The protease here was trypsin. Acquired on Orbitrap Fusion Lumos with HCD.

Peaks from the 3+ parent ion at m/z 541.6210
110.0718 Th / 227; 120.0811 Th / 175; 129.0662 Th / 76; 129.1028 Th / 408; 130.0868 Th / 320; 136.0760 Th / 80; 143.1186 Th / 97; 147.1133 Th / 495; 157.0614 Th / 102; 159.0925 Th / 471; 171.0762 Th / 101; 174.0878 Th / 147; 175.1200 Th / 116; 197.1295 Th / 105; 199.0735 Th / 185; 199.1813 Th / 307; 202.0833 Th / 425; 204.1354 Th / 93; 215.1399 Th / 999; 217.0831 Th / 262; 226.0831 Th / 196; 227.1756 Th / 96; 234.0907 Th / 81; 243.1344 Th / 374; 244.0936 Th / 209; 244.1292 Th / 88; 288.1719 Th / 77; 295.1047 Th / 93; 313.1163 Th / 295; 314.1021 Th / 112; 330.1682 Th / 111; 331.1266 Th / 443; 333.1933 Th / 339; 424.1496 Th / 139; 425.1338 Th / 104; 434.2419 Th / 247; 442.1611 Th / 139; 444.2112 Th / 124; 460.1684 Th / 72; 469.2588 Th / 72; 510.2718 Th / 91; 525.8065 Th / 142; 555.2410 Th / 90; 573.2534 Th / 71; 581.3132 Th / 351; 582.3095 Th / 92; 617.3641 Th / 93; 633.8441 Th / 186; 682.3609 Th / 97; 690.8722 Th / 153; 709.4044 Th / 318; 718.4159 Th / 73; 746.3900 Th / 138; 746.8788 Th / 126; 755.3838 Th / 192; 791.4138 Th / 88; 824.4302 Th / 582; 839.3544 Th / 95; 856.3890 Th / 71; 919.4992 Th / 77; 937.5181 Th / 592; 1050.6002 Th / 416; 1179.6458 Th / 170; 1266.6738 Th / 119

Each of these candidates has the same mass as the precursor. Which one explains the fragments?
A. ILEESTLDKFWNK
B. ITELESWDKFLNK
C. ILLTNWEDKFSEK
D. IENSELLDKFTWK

D.

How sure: 0.99
Explained peaks:
147.1133	y1
333.1933	y2
434.2419	y3
581.3132	y4
709.4044	y5
824.4302	y6
937.5181	y7
469.2588	y7²⁺
1050.6002	y8
525.8065	y8²⁺
1179.6458	y9
1266.6738	y10
633.8441	y10²⁺
690.8722	y11²⁺
755.3838	y12²⁺
243.1344	b2
444.2112	b4
573.2534	b5
129.1028	y1-H2O
130.0868	y1-NH3
919.4992	y7-H2O
746.8788	y12-NH3²⁺
555.2410	b5-H2O
215.1399	a2
174.0878	internal NS-CO
199.0735	internal SE-H2O
199.1813	internal LL-CO
202.0833	internal NS
217.0831	internal SE
226.0831	internal EN-H2O
227.1756	internal LL
244.0936	internal EN
244.1292	internal DK
313.1163	internal ENS-H2O
330.1682	internal SEL
331.1266	internal ENS
460.1684	internal ENSE
120.0811	imm F
159.0925	imm W